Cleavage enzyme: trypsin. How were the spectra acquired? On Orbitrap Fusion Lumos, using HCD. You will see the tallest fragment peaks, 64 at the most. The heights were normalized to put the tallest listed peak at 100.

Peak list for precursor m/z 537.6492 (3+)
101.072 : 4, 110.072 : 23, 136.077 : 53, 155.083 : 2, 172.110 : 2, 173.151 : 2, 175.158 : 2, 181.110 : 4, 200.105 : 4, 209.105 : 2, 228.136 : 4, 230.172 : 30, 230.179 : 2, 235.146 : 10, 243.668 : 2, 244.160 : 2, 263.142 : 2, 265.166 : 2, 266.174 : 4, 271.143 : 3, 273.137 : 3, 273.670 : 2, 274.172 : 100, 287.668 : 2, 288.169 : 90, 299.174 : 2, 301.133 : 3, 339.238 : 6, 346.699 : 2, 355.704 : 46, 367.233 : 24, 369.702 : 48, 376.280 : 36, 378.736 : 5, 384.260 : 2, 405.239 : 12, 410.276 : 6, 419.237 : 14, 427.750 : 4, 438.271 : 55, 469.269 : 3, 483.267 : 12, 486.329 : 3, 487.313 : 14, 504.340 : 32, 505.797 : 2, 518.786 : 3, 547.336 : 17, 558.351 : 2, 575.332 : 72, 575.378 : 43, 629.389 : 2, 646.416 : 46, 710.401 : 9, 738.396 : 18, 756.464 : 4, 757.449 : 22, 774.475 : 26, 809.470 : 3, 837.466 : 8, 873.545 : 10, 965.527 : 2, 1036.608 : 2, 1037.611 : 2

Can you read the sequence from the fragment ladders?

Precursor m/z 537.6492, charge 3+, neutral mass 1609.926 Da.

y ions in order from the C-terminus, measured from water plus a proton (19.018):
y1 376.280: +357.262 = K(+229.16)
y2 504.340: +128.060 = Q
y3 575.378: +71.038 = A
y4 646.416: +71.038 = A
y5 774.475: +128.059 = Q
y6 873.545: +99.070 = V
y7 1036.608: +163.063 = Y
MH+ exceeds the last y ion by 574.33, corresponding to residues not identified by this step

b ions: N-terminus first, starting mass one proton (1.007):
b1 367.233: +366.226 = H with the terminal +229.16
b2 438.271: +71.038 = A
b3 575.332: +137.061 = H
b4 738.396: +163.064 = Y
b5 837.466: +99.070 = V
b6 965.527: +128.061 = Q

With a calculated mass of 1609.909 Da, [TMT6plex]-HAHYVQAAQK[TMT6plex] is the matched peptide.

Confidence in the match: 99%
Matched peaks: immonium Q at 101.072, immonium H at 110.072, immonium Y at 136.077, int QA-CO at 172.110, int AH-CO at 181.110, int QA at 200.105, int AH at 209.105, int VQ at 228.136, intact tag at 230.172, int YV-CO at 235.146, y2-NH3++ at 244.160, int YV at 263.142, int QAA at 271.143, int HY-CO at 273.137, b3++ at 288.169, int VQA at 299.174, int HY at 301.133, a1 at 339.238, b1 at 367.233, b4++ at 369.702, y1 at 376.280, a2 at 410.276, b5++ at 419.237, b2 at 438.271, b6++ at 483.267, y2-H2O at 486.329, y2-NH3 at 487.313, y2 at 504.340, b7++ at 518.786, a3 at 547.336, y3-NH3 at 558.351, b3 at 575.332, y3 at 575.378, y4-NH3 at 629.389, y4 at 646.416, a4 at 710.401, b4 at 738.396, y5-NH3 at 757.449, y5 at 774.475, a5 at 809.470, b5 at 837.466, y6 at 873.545, b6 at 965.527, y7 at 1036.608, y7 M+1 at 1037.611